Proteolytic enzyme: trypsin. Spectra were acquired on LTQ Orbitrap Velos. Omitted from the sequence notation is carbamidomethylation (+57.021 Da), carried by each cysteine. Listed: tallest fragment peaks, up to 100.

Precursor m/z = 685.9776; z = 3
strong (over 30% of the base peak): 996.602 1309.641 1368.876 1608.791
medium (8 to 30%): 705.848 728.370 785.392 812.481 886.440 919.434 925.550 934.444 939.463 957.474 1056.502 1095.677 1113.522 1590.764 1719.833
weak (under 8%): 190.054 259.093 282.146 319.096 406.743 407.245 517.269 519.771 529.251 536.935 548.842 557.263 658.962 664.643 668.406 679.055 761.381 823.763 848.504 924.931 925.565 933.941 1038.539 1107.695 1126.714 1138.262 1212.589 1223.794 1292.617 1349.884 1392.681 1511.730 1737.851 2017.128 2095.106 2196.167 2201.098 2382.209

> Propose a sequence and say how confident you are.
(ac)-M(ox)EEPTTPVGHNASTSHFR [almost certain, 99%]

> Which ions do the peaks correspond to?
[(190.054, "b1"), (319.096, "b2"), (529.251, "y4-NH3"), (536.935, "y15³⁺"), (557.263, "y10²⁺"), (664.643, "precursor-CH4SO³⁺"), (705.848, "y13²⁺"), (919.434, "y8"), (924.931, "y17-H2O²⁺"), (933.941, "y17²⁺"), (934.444, "y17²⁺ M+1"), (1056.502, "y9"), (1113.522, "y10"), (1212.589, "y11"), (1292.617, "y12-NH3"), (1309.641, "y12"), (1392.681, "y13-H2O"), (1511.730, "y14"), (1590.764, "y15-H2O"), (1608.791, "y15"), (1719.833, "y16-H2O")]